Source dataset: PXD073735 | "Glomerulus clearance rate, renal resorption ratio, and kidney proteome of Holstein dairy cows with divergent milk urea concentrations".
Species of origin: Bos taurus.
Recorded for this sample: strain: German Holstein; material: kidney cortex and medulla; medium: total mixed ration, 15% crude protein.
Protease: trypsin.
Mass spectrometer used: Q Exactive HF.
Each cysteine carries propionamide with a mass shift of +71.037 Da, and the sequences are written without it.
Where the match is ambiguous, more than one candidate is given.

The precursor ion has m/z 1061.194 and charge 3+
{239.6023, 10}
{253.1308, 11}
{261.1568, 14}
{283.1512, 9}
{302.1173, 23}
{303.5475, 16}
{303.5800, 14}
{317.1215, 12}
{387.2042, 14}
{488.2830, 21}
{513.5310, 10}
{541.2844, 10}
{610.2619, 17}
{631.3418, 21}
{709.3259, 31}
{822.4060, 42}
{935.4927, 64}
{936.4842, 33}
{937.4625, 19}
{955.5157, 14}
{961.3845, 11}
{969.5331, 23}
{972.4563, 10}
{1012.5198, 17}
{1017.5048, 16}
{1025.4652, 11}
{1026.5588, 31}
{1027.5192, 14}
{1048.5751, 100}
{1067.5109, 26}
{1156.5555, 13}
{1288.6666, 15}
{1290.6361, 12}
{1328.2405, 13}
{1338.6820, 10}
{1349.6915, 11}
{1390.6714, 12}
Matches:
1) TGGGEHAVLLLPGM[Oxidation]LGSGETDFGPQIE[Methyl]NLNK | 25%
2) TGGGEHAVLLLP[Oxidation]GMLGSGETDFGPQIE[Methyl]NLNK | 15%
3) something unlisted | 60%
The peaks do not settle the modification site.
Interpreted peaks (best match):
261.1568,y2
302.1173,int. PGM[Oxidation]
488.2830,y4
610.2619,b7
631.3418,y5
709.3259,b8
822.4060,b9
935.4927,b10
969.5331,y8
1026.5588,y9
1027.5192,y30(3+)
1048.5751,b11
1067.5109,y20(2+)
1288.6666,y11
1349.6915,b14